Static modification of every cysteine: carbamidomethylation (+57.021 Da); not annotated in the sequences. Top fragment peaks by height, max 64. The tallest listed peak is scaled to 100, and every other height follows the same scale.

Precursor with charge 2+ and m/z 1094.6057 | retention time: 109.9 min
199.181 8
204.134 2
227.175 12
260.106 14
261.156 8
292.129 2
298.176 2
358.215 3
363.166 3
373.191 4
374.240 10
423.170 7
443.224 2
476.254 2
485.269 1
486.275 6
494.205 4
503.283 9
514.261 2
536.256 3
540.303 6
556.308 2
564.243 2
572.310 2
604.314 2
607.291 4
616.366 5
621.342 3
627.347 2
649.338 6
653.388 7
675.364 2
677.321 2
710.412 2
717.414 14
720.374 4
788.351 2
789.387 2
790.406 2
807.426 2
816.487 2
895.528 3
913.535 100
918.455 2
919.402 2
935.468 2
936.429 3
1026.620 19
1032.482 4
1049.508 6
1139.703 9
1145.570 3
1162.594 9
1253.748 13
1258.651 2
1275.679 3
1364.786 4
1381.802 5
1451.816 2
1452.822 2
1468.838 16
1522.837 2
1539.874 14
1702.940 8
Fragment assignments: 204.134 (y2 +GK); 261.156 (y3 +G); 374.240 (y4 +L); 503.283 (y5 +E); 616.366 (y6 +L); 717.414 (y7 +T); 816.487 (y8 +V); 913.535 (y9 +P); 1026.620 (y10 +I); 1139.703 (y11 +L); 1253.748 (y12 +N); 1381.802 (y13 +Q); 1468.838 (y14 +S); 1539.874 (y15 +A); 1702.940 (y16 +Y); 227.175 (b2 +LI); 358.215 (b3 +M); 486.275 (b4 +Q); 649.338 (b5 +Y); 720.374 (b6 +A); 935.468 (b8 +SQ); 1049.508 (b9 +N); 1162.594 (b10 +L); 1275.679 (b11 +I); 485.269 (y5-H2O); 895.528 (y9-H2O); 1364.786 (y13-NH3); 1451.816 (y14-NH3); 1522.837 (y15-NH3); 1032.482 (b9-NH3); 1145.570 (b10-NH3); 1258.651 (b11-NH3); 199.181 (a2); 621.342 (a5); 260.106 (int MQ); 292.129 (int QY); 298.176 (int PVT); 363.166 (int QYA); 373.191 (int IMQ); 423.170 (int MQY); 443.224 (int SQNL); 494.205 (int MQYA); 536.256 (int IMQY); 540.303 (int PVTLE); 653.388 (int PVTLEL); 1452.822 (y14-NH3 M+1)
Proposed peptide: LIMQYASQNLIPVTLELGGK
Probability correct: 99%
Modified residues: none | Chemical formula: C99H166N24O29S | Bonds covered: 17 of 19 | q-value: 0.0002 | Neutral mass: 2187.197 Da | Residues the ladder does not order: G19-K20

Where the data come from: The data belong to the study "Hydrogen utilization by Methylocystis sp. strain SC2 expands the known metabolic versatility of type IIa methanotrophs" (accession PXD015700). The sample is from Methylocystis hydrogenophila. Sample details: strain: SC2; material: cells. Peptides were produced with trypsin as the protease. MS/MS acquired on Q Exactive.